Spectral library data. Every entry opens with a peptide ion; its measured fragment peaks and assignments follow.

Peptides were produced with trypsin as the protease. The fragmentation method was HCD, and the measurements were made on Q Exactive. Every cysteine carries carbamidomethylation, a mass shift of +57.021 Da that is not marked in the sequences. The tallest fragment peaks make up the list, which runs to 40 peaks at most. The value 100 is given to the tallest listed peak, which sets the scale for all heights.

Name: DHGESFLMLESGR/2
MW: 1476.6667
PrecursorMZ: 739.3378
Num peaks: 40
110.071 88 imm. H
120.081 10 imm. F
129.102 18
130.086 9
136.075 27
141.102 11
147.113 25
169.097 21
175.118 9 y1
183.148 12
211.144 12
221.127 12
225.098 28 a2
233.128 9
236.066 16
249.123 8
253.092 100 b2
260.196 11
267.109 10
273.135 22
282.180 25
292.103 9 b3-H2O
301.130 16
310.114 13 b3
319.172 15 y3
320.134 22
338.144 74
439.156 10 b4
454.303 21
473.216 12
501.206 11
561.295 8 y5
692.333 12 y6
721.815 13
805.415 15 y7
975.585 29
977.577 14
1039.514 18 y9
1168.549 10 y10
1225.578 36 y11
How sure: high

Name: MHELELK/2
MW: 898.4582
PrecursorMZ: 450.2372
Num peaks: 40
102.055 15 imm. E
104.053 29 imm. M
110.071 77 imm. H
120.081 21
129.101 100 y1-H2O
130.086 63 y1-NH3
136.075 10
141.065 8
141.101 10
147.112 81 y1
158.092 26
166.061 23
169.096 12
175.118 18
185.089 9
196.090 11
213.086 10
215.138 10 EL-CO internal
241.111 10 a2
242.185 15 y2-H2O
243.133 9 EL internal
252.080 16
260.196 55 y2
267.107 21 HE internal
269.105 74 b2
272.170 84
354.165 11
362.181 17
371.231 8 y3-H2O
372.180 10
384.713 44 y6++
398.148 27 b3
441.196 13
491.225 9
502.321 14 y4
509.231 29 HELE internal
613.355 11 y5-H2O
631.359 21 y5
640.269 10 b5
768.424 11 y6
How sure: high

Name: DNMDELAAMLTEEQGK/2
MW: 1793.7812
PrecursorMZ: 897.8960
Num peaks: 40
104.053 13 imm. M
129.102 16 y1-H2O
147.112 12 y1
171.112 10
185.055 16
202.081 11 a2
204.134 22 y2
212.066 17 b2-H2O
213.050 16 b2-NH3
215.138 10 LT internal
226.118 12
230.076 100 b2
243.133 12 EL internal
245.075 16 DE internal
314.180 13 y3-H2O
315.164 25 y3-NH3
325.186 14
332.192 21 y3
343.162 19
344.091 11 b3-NH3
358.159 10 DEL internal
361.116 12 b3
376.117 15 MDE internal
413.238 11
428.249 10
443.224 15 y4-H2O
454.191 14
459.115 11 b4-NH3
461.235 16 y4
476.141 10 b4
567.273 11
585.280 16
590.276 15 y5
691.324 29 y6
804.403 24 y7
930.533 17
935.447 23 y8
1006.481 31 y9
1077.515 27 y10
1098.627 37
How sure: high